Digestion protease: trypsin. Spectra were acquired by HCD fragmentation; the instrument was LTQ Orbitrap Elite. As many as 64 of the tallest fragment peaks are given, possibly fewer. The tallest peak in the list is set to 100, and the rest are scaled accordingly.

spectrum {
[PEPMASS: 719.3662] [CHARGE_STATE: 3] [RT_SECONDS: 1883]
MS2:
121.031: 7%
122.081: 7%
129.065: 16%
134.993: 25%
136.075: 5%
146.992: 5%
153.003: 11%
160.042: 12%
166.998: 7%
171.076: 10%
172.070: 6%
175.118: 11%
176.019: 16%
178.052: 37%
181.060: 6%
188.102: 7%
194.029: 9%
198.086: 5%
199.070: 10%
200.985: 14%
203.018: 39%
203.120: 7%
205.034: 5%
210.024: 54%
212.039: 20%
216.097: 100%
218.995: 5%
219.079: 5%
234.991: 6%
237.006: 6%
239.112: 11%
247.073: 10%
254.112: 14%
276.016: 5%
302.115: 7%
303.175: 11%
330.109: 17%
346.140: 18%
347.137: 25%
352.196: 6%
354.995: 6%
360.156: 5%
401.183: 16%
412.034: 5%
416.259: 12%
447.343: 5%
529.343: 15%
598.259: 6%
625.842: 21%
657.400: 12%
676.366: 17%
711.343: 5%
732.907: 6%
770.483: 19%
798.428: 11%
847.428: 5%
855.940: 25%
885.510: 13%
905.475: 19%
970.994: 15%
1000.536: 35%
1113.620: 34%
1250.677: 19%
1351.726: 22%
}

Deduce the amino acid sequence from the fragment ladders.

Precursor record: m/z 719.3662 | charge 3+ | neutral mass 2155.077 Da.

Here is the y series, read from the C-terminus and starting from water plus a proton (19.018):
y1 175.118: +156.100 = R
y2 303.175: +128.057 = Q
y3 416.259: +113.084 = L/I
y4 529.343: +113.084 = L/I
y5 657.400: +128.057 = Q
y6 770.483: +113.083 = L/I
y7 885.510: +115.027 = D
y8 1000.536: +115.026 = D
y9 1113.620: +113.084 = L/I
y10 1250.677: +137.057 = H
y11 1351.726: +101.049 = T
How far from the last y ion to MH+? 804.36 = an open gap

b series read N-terminus first; origin at a proton (1.007):
b2 216.097: +215.090 = maybe N + T, or Q + S; order not shown
b3 347.137: +131.040 = M

Between the cleavages of b 347.137 and y 1351.726, by the precursor mass: 458.23 = an open gap

The steps fix [gap 215.090]M[gap 458.23]THLDDLQLLQR, where a mass stands for residues that they leave open. Each L may be isoleucine.

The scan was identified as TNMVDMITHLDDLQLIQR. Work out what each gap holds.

TN accounts for the 215.090 gap (calc. 215.091).
VDMI accounts for the 458.23 gap (calc. 458.220).
Calculated mass 2155.077 Da; observed 2155.077 Da.

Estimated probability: 99%
Peak assignments:
  216.097 b2
  1000.536 y8
  1113.620 y9
  855.940 y14++
  347.137 b3
  1351.726 y11
  625.842 y10++
  905.475 y15++
  1250.677 y10
  770.483 y6
  346.140 int(MVD)
  676.366 y11++
  330.109 b3-NH3
  529.343 y4
  970.994 y16++
  885.510 y7
  416.259 y3
  657.400 y5
  175.118 y1
  303.175 y2
  798.428 y13++
  239.112 int(TH)
  199.070 b2-NH3
  247.073 int(DM)
  188.102 a2
  352.196 int(ITH)
  732.907 y12++
  198.086 b2-H2O
  847.428 y14-NH3++
  219.079 int(DM-CO)
  360.156 int(DMI)